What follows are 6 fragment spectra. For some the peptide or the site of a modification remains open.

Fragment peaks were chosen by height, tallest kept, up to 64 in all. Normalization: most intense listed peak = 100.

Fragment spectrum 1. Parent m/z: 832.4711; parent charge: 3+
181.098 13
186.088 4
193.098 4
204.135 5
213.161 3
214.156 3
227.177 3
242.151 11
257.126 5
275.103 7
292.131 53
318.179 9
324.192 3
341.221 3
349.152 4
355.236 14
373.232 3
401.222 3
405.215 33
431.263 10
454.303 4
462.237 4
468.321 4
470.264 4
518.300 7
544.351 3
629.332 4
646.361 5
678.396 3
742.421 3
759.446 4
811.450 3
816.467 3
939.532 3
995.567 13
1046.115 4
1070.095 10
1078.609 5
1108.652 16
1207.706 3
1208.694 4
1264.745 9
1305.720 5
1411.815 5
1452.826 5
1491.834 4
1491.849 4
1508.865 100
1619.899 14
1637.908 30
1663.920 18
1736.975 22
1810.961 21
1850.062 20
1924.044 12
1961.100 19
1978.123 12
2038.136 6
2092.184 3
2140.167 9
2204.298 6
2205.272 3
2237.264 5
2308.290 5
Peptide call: no reliable match

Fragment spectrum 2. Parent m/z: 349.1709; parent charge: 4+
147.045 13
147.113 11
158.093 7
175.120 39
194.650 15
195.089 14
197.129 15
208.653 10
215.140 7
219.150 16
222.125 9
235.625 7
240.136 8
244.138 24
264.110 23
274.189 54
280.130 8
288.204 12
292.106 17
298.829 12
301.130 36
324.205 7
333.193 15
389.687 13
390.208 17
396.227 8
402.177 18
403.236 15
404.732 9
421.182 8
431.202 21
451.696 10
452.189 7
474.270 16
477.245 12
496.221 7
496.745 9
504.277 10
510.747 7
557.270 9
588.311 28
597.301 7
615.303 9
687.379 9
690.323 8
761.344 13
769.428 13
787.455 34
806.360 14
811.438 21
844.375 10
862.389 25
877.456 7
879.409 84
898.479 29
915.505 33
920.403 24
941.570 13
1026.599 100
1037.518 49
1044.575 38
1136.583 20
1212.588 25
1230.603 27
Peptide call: YHTIN(-17.03)GHNAEVR, 70%
Matched peaks: 175.12: y1, 274.19: y2, 403.24: y3, 474.27: y4, 588.31: y5, 879.41: y8, 496.75: y9²⁺, 1230.60: y11, 301.13: b2, 402.18: b3, 806.36: b7, 920.40: b8, 496.22: b9²⁺, 158.09: y1-NH3, 862.39: y8-NH3, 431.20: y8-H2O²⁺, 1212.59: y11-H2O, 451.70: b8-H2O²⁺, 452.19: b8-NH3²⁺, 292.11: int(N(-17.03)GH)

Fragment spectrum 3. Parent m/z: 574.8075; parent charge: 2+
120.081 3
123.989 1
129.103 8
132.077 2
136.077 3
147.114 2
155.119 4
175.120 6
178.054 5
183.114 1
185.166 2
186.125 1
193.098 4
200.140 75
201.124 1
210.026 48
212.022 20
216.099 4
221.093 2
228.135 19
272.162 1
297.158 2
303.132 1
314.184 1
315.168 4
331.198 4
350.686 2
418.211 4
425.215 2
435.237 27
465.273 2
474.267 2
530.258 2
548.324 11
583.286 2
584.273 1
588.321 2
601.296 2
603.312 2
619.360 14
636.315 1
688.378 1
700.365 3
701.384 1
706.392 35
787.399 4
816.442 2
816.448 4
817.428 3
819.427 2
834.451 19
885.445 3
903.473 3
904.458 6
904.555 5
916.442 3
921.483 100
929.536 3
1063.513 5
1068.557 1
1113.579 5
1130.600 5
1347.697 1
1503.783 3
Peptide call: (+57.02)-GLSQSALPYR, 65%
Matched peaks: 175.12: y1, 435.24: y3, 548.32: y4, 619.36: y5, 706.39: y6, 834.45: y7, 921.48: y8, 228.14: b2, 315.17: b3, 530.26: b5, 601.30: b6, 418.21: y3-NH3, 688.38: y6-H2O, 816.44: y7-H2O, 817.43: y7-NH3, 903.47: y8-H2O, 904.46: y8-NH3, 297.16: b3-H2O, 425.22: b4-H2O, 583.29: b6-H2O, 584.27: b6-NH3, 200.14: a2, 183.11: int(LS-H2O), 201.12: int(LS), 216.10: int(SQ), 272.16: int(SAL), 303.13: int(SQS), 136.08: Imm-Y

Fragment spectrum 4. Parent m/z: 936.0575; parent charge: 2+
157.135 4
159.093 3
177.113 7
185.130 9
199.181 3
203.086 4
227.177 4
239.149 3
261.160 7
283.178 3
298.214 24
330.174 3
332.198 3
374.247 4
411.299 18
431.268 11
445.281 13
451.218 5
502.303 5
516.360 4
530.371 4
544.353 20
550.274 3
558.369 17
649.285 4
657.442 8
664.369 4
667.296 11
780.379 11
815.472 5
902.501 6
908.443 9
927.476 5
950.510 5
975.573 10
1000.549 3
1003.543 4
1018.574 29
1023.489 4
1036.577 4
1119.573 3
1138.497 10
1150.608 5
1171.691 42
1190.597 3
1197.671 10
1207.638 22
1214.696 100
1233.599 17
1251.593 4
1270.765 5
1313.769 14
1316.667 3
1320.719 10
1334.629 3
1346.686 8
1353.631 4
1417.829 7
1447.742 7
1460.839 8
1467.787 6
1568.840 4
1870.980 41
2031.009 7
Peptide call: AIIIFVPVPQLKSFQK(+43.01), 25% or AIIIFVPVPQLK(+43.01)SFQK, 15%
Too few site-determining ions to place the modification firmly.
Matched peaks (first sequence): 1018.57: y8, 1214.70: y10, 1313.77: y11, 1460.84: y12, 185.13: b2, 298.21: b3, 411.30: b4, 558.37: b5, 657.44: b6, 1197.67: y10-NH3, 157.14: a2, 530.37: a5, 374.25: int(IIF)

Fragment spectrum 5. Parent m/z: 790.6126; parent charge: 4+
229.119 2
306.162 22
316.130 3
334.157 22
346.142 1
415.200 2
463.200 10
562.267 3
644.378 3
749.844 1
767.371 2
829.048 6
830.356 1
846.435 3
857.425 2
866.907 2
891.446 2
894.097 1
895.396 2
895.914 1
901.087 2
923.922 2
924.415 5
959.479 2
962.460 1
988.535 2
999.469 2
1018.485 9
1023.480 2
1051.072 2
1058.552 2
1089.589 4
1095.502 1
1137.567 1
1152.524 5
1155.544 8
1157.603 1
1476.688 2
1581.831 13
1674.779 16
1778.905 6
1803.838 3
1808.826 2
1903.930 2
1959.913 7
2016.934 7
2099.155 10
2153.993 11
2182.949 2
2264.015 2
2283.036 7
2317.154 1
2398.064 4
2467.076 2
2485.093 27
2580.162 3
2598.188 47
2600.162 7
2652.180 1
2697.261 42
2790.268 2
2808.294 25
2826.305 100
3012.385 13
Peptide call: FWEVISDEHGID(+57.02)PTGTYHGDSDLQLDR, 40% or FWEVISDEH(+57.02)GIDPTGTYHGDSDLQLDR, 30%
Too few site-determining ions to place the modification firmly.
Matched peaks (first sequence): 644.38: y5, 846.44: y7, 1018.49: y9, 1155.54: y10, 1476.69: y13, 1674.78: y15, 923.92: y16²⁺, 1959.91: y17, 2016.93: y18, 2153.99: y19, 2283.04: y20, 2398.06: y21, 2485.09: y22, 2598.19: y23, 2697.26: y24, 2826.31: y25, 3012.39: y26, 334.16: b2, 463.20: b3, 562.27: b4, 2467.08: y22-H2O, 2580.16: y23-H2O, 2808.29: y25-H2O, 306.16: a2, 229.12: int(EV), 316.13: int(WE), 415.20: int(WEV)

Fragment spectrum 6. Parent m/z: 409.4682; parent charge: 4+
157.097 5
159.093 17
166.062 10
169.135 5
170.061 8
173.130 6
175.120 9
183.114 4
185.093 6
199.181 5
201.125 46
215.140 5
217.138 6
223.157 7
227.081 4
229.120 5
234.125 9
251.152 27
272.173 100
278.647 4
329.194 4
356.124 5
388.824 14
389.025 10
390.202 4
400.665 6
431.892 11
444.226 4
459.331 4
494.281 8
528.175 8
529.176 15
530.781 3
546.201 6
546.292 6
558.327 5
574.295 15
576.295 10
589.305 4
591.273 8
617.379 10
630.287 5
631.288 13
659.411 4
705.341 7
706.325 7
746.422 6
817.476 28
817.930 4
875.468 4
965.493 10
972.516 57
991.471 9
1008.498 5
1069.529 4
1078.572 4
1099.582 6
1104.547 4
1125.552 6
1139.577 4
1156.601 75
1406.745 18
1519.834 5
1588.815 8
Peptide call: DLLHPSPEEEK(+57.02)RK, 55% or DLLHPSPEEE(+57.02)KRK, 15% or DLLHPSPEEEKRK(+57.02), 5%
Too few site-determining ions to place the modification firmly.
Matched peaks (first sequence): 617.38: y4, 746.42: y5, 875.47: y6, 972.52: y7, 1156.60: y9, 431.89: y10³⁺, 1406.75: y11, 1519.83: y12, 229.12: b2, 1139.58: y9-NH3, 201.13: a2, 817.93: p²⁺

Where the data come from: Organism: Homo sapiens. The proteins underwent trypsin digestion. Recorded on Orbitrap Exploris 480. Fragment m/z values are singly charged equivalents where a charge could be assigned, and as recorded otherwise.